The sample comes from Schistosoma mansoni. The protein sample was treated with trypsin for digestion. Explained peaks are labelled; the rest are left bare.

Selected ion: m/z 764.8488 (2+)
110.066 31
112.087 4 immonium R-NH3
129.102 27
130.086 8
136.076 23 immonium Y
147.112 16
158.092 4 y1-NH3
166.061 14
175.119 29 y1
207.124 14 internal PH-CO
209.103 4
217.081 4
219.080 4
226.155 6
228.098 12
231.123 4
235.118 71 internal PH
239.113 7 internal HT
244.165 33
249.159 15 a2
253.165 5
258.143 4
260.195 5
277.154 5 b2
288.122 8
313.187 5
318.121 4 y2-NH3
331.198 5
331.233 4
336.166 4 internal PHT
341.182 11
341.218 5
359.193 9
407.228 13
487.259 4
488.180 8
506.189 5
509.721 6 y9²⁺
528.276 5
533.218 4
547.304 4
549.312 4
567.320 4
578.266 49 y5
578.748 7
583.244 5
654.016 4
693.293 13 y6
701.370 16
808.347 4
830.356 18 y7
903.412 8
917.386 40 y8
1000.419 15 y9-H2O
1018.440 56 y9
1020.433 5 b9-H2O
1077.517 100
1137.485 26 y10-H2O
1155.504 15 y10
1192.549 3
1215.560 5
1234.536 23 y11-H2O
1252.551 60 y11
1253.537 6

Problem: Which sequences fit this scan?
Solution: LYPHTSHDSGVC[+57.0215]R (99%)

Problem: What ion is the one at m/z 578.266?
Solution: You are looking at y5 at m/z 578.266, which corresponds to the last 5 residues (SGVCR), charge 1+.

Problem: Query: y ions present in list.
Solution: y1, y5, y6, y7, y8, y9, y10 and y11.

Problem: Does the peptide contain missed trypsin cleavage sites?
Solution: Zero.

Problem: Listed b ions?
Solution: b2.